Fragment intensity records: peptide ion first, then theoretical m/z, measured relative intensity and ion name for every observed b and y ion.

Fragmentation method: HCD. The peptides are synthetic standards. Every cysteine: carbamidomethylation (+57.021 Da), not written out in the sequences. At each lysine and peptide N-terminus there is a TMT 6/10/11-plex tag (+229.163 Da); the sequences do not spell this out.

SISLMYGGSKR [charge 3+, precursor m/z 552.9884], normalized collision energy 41
175.119 789 y1 / 310.208 30 y3^2+ / 317.202 440 b1 / 338.719 50 y4^2+ / 367.230 100 y5^2+ / 430.286 190 b2 / 448.761 120 y6^2+ / 514.281 90 y7^2+ /
517.318 999 b3 / 570.823 80 y8^2+ / 614.339 200 y9^2+ / 630.402 899 b4 / 670.882 130 y10^2+ / 676.430 70 y4 / 733.452 370 y5 / 741.923 260 b10^2+ /
761.443 480 b5 / 896.515 360 y6 / 924.506 80 b6 / 981.528 50 b7 / 1027.556 270 y7 / 1038.549 50 b8 / 1125.581 50 b9 / 1140.640 140 y8 /
1227.672 130 y9

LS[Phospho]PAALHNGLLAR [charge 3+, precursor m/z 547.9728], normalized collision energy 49
175.119 999 y1 / 246.156 170 y2 / 343.254 639 b1 / 359.240 190 y3 / 390.727 100 y7^2+ / 472.324 70 y4 / 510.253 320 b2 / 529.346 609 y5 /
643.389 879 y6 / 678.343 270 b4 / 749.380 180 b5 / 780.448 260 y7 / 862.464 30 b6 / 893.532 70 y8 / 964.569 50 y9

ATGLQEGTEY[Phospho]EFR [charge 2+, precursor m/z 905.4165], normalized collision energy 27
175.119 579 y1 / 301.207 629 b1 / 322.187 999 y2 / 402.255 549 b2 / 451.230 120 y3 / 459.276 280 b3 / 572.361 470 b4 / 694.260 380 y4 /
700.419 460 b5 / 829.462 889 b6 / 886.483 90 b7 / 981.371 579 y7 / 987.531 140 b8 / 1110.414 200 y8 / 1116.573 270 b9 / 1408.578 240 y11 /
1488.646 350 b11 / 1509.626 310 y12 / 1635.714 180 b12

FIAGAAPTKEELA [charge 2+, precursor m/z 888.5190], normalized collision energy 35
377.239 999 b1 / 490.323 629 b2 / 561.360 330 b3 / 618.381 300 b4 / 658.411 190 b9^2+ / 689.418 420 b5 / 722.932 230 b10^2+ / 760.456 480 b6 /
787.453 350 b11^2+ / 818.482 130 y5 / 843.995 140 b12^2+ / 857.508 80 b7 / 1016.583 470 y7 / 1087.620 130 y8 / 1158.657 70 y9 / 1215.678 190 y10 /
1286.715 200 y11 / 1399.799 90 y12

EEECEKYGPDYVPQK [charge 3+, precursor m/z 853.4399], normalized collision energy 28
301.197 50 y3^2+ / 359.213 70 b1 / 376.276 230 y1 / 488.255 70 b2 / 504.334 50 y2 / 601.387 999 y3 / 617.298 60 b3 / 632.318 150 b6^2+ /
700.456 80 y4 / 713.850 140 b7^2+ / 742.361 140 b8^2+ / 777.329 30 b4 / 790.887 10 b9^2+ / 826.974 40 y10^2+ / 848.400 759 b10^2+ / 863.519 150 y5 /
906.371 90 b5 / 929.932 250 b11^2+ / 971.511 20 y12^2+ / 978.546 10 y6 / 979.466 210 b12^2+ / 1036.032 20 y13^2+ / 1075.599 60 y7 / 1092.022 20 b14^2+ /
1100.553 40 y14^2+ / 1132.620 90 y8 / 1263.629 30 b6 / 1295.683 30 y9 / 1426.693 20 b7 / 1483.714 20 b8 / 1695.794 30 b10 / 1858.857 20 b11 /
1957.925 20 b12

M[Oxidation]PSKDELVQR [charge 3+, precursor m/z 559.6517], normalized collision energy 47
175.119 999 y1 / 303.178 170 y2 / 377.206 80 b1 / 402.246 100 y3 / 515.330 320 y4 / 517.291 40 b5^2+ / 558.832 130 y7^2+ / 581.813 90 b6^2+ /
602.348 60 y8^2+ / 644.373 589 y5 / 650.875 509 y9^2+ / 759.400 130 y6

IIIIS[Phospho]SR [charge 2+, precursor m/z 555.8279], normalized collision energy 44
175.119 619 y1 / 262.151 250 y2 / 343.254 889 b1 / 456.338 999 b2 / 569.422 559 b3 / 682.506 50 b4

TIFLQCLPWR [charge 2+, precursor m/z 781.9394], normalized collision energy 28
175.119 500 y1 / 331.218 619 b1 / 444.302 739 b2 / 458.251 390 y3 / 571.335 220 y4 / 591.370 340 b3 / 704.454 380 b4 / 731.366 210 y5 /
832.513 390 b5 / 859.424 370 y6 / 972.508 360 y7 / 992.544 430 b6 / 1105.628 829 b7 / 1119.577 999 y8 / 1232.661 609 y9

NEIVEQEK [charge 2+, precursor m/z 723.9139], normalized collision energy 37
344.213 340 b1 / 376.276 829 y1 / 473.256 999 b2 / 505.318 250 y2 / 586.340 709 b3 / 633.377 390 y3 / 685.408 400 b4 / 762.419 430 y4 /
814.451 430 b5 / 861.488 480 y5 / 942.509 300 b6 / 974.572 250 y6 / 1071.552 240 b7 / 1103.615 200 y7